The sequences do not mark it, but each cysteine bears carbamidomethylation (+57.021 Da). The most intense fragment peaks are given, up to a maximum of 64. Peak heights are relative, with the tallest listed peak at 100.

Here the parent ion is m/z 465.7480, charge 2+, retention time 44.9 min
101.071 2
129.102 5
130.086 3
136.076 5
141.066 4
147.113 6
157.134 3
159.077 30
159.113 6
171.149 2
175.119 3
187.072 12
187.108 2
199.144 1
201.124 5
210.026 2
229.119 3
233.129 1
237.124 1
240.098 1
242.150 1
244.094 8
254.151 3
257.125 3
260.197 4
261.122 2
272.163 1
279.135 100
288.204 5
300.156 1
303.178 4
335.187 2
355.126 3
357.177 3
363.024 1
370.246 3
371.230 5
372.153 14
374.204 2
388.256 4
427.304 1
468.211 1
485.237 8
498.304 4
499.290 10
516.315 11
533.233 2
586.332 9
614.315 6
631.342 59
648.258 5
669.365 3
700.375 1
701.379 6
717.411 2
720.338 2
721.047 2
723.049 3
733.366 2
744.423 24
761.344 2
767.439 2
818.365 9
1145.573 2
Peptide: DAIDQQLK
ID confidence: 99%
PTMs: none; Formula: C39H67N11O15; Calculated mass: 929.4818 Da; Matched intensity: 49%; Cleavages seen: 6 of 7; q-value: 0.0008; Protein: NADP-dependent oxidoreductase domain-containing protein (g.36223, A0A1B6FRX0); Location: 98-105; Measured neutral mass: 929.481 Da; Residues the ladder does not order: D1-A2
Interpreted peaks:
y1 147.11
y2 260.20
y3 388.26
y4 516.32
y5 631.34
y6 744.42
b2 187.07
b3 300.16
y1-H2O 129.10
y1-NH3 130.09
y3-H2O 370.25
y3-NH3 371.23
y4-H2O 498.30
y4-NH3 499.29
y5-NH3 614.32
a2 159.08
a3 272.16
internal-IDQ 357.18
internal-DQQ 372.15
internal-IDQQ 485.24
immonium Q 101.07

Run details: Experimental condition: organism: Cuerna striata; material: spermatostyles (pooled from several males); extract: SDS-PAGE gel slice, in-gel tryptic digest; fraction: gel slice 3. Peptides were produced with trypsin as the protease. Which instrument? Orbitrap Fusion Lumos.